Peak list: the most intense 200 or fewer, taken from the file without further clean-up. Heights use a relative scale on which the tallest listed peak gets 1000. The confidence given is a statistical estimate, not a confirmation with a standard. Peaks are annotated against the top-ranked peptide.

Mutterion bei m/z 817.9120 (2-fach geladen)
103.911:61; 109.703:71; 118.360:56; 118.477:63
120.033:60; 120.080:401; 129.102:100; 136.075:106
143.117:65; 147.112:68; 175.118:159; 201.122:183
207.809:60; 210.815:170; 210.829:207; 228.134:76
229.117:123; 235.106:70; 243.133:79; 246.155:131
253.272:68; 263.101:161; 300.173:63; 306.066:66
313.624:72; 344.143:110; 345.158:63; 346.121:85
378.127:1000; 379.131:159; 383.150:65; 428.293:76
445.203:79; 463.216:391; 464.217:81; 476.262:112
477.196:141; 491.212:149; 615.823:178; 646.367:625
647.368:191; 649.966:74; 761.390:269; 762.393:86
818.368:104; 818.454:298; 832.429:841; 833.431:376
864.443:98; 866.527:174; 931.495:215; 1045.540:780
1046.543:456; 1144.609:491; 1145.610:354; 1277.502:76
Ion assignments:
mz,ion
175.118,y1 +R
246.155,y2 +A
476.262,y4 +MV
646.367,y6 +GI
761.390,y7 +D
832.429,y8 +A
931.495,y9 +V
1045.540,y10 +N
1144.609,y11 +V
263.101,b2 +FD
378.127,b3 +D
491.212,b4 +I
235.106,a2
463.216,a4
201.122,internal-DI-28
229.117,internal-DI
344.143,internal-DDI
120.080,immonium F
379.131,b3 iso1
464.217,a4 iso1
647.368,y6 iso1
762.393,y7 iso1
833.431,y8 iso1
1046.543,y10 iso1
1145.610,y11 iso1
Peptide: FDDIVNVADGIMVAR (near certain, 99%)
Elemental formula: C71H115N19O23S; Precursor error: -2.4 ppm; Explained intensity: 72%; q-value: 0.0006; Protein match: Pyruvate kinase (LOC116300021, A0A6P8I9C5); Protein positions: 278-292; Order not shown by the fragments: F1-D2, G10-I11, M12-V13

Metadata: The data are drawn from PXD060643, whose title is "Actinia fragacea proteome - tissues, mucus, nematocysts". Sample organism: Actinia fragacea. The sample: extract: SDT buffer protein extract, trypsin digest. Protease: trypsin. MS/MS acquired on Q Exactive HF.